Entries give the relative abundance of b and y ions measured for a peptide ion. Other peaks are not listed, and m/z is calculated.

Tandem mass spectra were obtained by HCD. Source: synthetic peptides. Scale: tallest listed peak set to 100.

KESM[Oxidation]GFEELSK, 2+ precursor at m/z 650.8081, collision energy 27
  147.113 : 49 y1
  234.145 : 100 y2
  258.145 : 20 b2
  345.177 : 8 b3
  347.229 : 41 y3
  413.176 : 3 b7(2+)
  476.271 : 28 y4
  477.697 : 5 b8(2+)
  492.212 : 7 b4
  522.239 : 3 y9(2+)
  534.239 : 3 b9(2+)
  549.234 : 3 b5
  577.755 : 9 b10(2+)
  586.761 : 3 y10(2+)
  605.314 : 26 y5
  696.302 : 9 b6
  752.383 : 7 y6
  809.404 : 31 y7
  825.345 : 23 b7
  954.387 : 45 b8
  956.439 : 8 y8
  1043.471 : 76 y9
  1067.471 : 47 b9
  1154.503 : 35 b10
  1172.514 : 68 y10

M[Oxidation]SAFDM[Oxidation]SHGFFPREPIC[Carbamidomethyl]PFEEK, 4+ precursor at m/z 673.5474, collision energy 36
  147.113 : 82 y1
  235.075 : 46 b2
  276.155 : 40 y2
  306.112 : 12 b3
  405.198 : 20 y3
  630.638 : 46 y15(3+)
  649.319 : 67 y5
  701.345 : 30 y11(2+)
  747.003 : 30 y18(3+)
  774.879 : 21 y12(2+)
  796.026 : 12 y19(3+)
  809.350 : 31 y6
  819.705 : 12 y20(3+)
  848.414 : 14 y13(2+)
  876.924 : 100 y14(2+)
  945.454 : 49 y15(2+)
  988.970 : 31 y16(2+)
  1120.001 : 11 y18(2+)

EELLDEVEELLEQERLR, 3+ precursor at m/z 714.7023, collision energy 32
  175.119 : 5 y1
  259.092 : 23 b2
  372.177 : 8 b3
  444.304 : 3 y3
  472.270 : 3 y7(2+)
  485.261 : 1 b4
  528.812 : 6 y8(2+)
  593.333 : 8 y9(2+)
  657.854 : 16 y10(2+)
  701.405 : 2 y5
  707.388 : 20 y11(2+)
  771.910 : 30 y12(2+)
  828.399 : 1 b7
  829.423 : 100 y13(2+)
  885.965 : 50 y14(2+)
  942.507 : 35 y15(2+)
  1007.029 : 2 y16(2+)

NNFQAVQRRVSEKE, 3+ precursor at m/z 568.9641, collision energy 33
  148.060 : 53 y1
  229.093 : 23 b2
  276.155 : 6 y2
  376.162 : 8 b3
  516.283 : 3 y8(2+)
  565.817 : 5 y9(2+)
  601.336 : 29 y10(2+)
  607.331 : 2 b10(2+)
  665.365 : 74 y11(2+)
  715.368 : 11 b12(2+)
  738.900 : 100 y12(2+)
  779.416 : 31 b13(2+)
  795.921 : 34 y13(2+)

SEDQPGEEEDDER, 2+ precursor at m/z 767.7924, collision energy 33
  175.119 : 5 y1
  217.082 : 37 b2
  304.162 : 20 y2
  332.109 : 18 b3
  419.188 : 6 y3
  460.167 : 7 b4
  534.215 : 5 y4
  538.212 : 23 y9(2+)
  663.258 : 7 y5
  792.301 : 13 y6
  921.343 : 4 y7
  978.365 : 15 y8
  1075.417 : 100 y9
  1318.503 : 4 y11

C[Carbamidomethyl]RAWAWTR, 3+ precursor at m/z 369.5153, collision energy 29
  175.119 : 40 y1
  231.627 : 3 y3(2+)
  276.167 : 66 y2
  287.631 : 10 b4(2+)
  317.139 : 26 b2
  323.150 : 4 b5(2+)
  360.185 : 23 y5(2+)
  388.176 : 33 b3
  462.246 : 100 y3
  473.754 : 1 y7(2+)
  533.283 : 55 y4
  574.255 : 43 b4
  645.293 : 22 b5

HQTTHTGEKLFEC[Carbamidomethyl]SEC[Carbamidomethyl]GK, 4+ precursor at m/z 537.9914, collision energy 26
  303.143 : 33 b5(2+)
  353.667 : 17 b6(2+)
  580.240 : 17 y5
  629.284 : 33 y10(2+)
  671.300 : 33 y17(3+)
  722.316 : 33 y12(2+)
  740.270 : 33 y6
  772.840 : 100 y13(2+)
  869.313 : 17 y7

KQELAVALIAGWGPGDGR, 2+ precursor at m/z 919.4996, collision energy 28
  175.119 : 4 y1
  232.140 : 47 y2
  257.161 : 14 b2
  386.203 : 15 b3
  499.287 : 20 b4
  501.242 : 19 y5
  558.263 : 46 y6
  570.325 : 35 b5
  669.393 : 49 b6
  740.430 : 33 b7
  744.342 : 17 y7
  801.364 : 68 y8
  853.514 : 35 b8
  872.401 : 82 y9
  966.598 : 38 b9
  985.485 : 55 y10
  1037.635 : 28 b10
  1094.657 : 11 b11
  1098.569 : 53 y11
  1169.606 : 100 y12
  1268.675 : 56 y13
  1280.736 : 12 b12
  1337.758 : 5 b13
  1339.712 : 42 y14
  1452.796 : 14 y15
  1581.838 : 11 y16
  1606.859 : 5 b16